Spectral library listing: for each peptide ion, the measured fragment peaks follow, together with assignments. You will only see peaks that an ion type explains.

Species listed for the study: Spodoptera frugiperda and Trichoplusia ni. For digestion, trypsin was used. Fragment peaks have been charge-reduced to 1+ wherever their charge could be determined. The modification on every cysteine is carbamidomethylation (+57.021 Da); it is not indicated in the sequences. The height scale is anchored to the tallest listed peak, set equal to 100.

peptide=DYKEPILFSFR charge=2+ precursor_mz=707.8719
120.08 2 imm F
136.08 2 imm Y
175.12 3 y1
251.10 4 a2
292.17 2 YK internal
518.22 4 b4-H2O
536.24 12 b4
556.29 4 y4
669.37 7 y5
879.51 100 y7
1008.55 40 y8
1136.64 5 y9
Estimated probability: 0.99

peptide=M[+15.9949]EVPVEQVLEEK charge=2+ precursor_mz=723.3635
169.13 3 VP-CO internal
197.13 3 VP internal
213.09 4 b2-CH4SO
249.09 7 a2
258.14 3 y2-H2O
259.08 9 b2-H2O
277.09 33 b2
312.16 11 b3-CH4SO
326.17 3 EVP internal
348.16 2 a3
358.14 4 b3-H2O
376.15 39 b3
387.19 1 y3-H2O
454.23 6 PVEQ internal
470.26 1 EQVL internal
518.28 6 y4
535.79 6 y9^2
553.30 11 PVEQV internal
585.33 1 y10^2
617.35 4 y5
666.38 4 PVEQVL internal
745.41 3 y6
874.45 5 y7
973.52 3 y8
1053.55 2 y9-NH3
1070.57 100 y9
1169.64 9 y10
Estimated probability: 0.99

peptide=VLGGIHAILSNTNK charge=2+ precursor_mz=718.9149
129.10 40 y1-H2O
147.11 36 y1
213.16 39 b2
327.21 28 b4
499.27 37 y9^2
612.84 95 y12^2
648.38 36 b7
676.36 33 y6
789.45 37 y7
860.48 84 y8
997.55 100 y9
Estimated probability: 0.99